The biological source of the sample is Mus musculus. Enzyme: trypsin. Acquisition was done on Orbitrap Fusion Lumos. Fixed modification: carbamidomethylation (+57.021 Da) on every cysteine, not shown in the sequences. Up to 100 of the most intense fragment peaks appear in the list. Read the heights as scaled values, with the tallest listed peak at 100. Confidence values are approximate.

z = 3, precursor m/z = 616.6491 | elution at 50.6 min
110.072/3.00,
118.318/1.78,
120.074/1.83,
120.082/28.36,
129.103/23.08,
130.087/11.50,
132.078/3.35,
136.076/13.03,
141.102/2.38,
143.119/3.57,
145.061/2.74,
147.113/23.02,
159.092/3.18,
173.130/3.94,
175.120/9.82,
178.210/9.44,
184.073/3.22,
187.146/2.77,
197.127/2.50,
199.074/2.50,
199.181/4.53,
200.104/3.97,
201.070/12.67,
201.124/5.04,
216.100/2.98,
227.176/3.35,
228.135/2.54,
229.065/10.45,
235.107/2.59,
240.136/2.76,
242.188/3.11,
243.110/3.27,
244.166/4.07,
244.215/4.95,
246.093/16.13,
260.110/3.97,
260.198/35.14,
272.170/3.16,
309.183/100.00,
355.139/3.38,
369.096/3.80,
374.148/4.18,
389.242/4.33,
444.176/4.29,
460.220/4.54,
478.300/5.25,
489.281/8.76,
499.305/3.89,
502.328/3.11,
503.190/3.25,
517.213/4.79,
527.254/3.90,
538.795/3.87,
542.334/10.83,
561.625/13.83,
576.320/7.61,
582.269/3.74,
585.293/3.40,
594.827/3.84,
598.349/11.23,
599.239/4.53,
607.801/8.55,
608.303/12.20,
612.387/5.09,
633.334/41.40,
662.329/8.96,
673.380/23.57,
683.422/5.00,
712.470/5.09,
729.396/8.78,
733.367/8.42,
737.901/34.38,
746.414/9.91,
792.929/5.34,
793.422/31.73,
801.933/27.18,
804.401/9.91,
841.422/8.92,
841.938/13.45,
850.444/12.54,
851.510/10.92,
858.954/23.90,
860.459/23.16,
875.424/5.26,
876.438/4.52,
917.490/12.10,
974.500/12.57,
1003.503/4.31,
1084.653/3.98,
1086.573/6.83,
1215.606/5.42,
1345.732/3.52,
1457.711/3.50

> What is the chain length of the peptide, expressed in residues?
It contains 15 residues.

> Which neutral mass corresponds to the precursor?
M = (m/z − 1.00728) × 3 = 1846.925 Da.

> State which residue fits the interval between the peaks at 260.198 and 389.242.
Taking the difference yields 129.044, in agreement with glutamate (E), residue mass 129.043.

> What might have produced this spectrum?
{"MNQEDFQSRPILELK": "99%"}

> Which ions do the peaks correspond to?
y1 147.113, y2 260.198, y3 389.242, y4 502.328, y6 712.470, y8^2 478.300, y9^2 542.334, y11 1345.732, y11^2 673.380, y12^2 737.901, y13^2 801.933, y14^2 858.954, b2 246.093, b3 374.148, b4 503.190, y1-H2O 129.103, y1-NH3 130.087, y2-H2O 242.188, y12-NH3^2 729.396, y13-H2O^2 792.929, y13-NH3^2 793.422, y14-NH3^2 850.444, b2-NH3 229.065, imm F 120.082

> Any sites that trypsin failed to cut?
None were missed.

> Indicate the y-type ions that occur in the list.
y1, y2, y3, y4, y6, y8, y9, y11, y12, y13 and y14.

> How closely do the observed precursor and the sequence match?
m/z calculated: 616.6489. Resulting error: +0.4 ppm.

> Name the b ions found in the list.
b2, b3 and b4.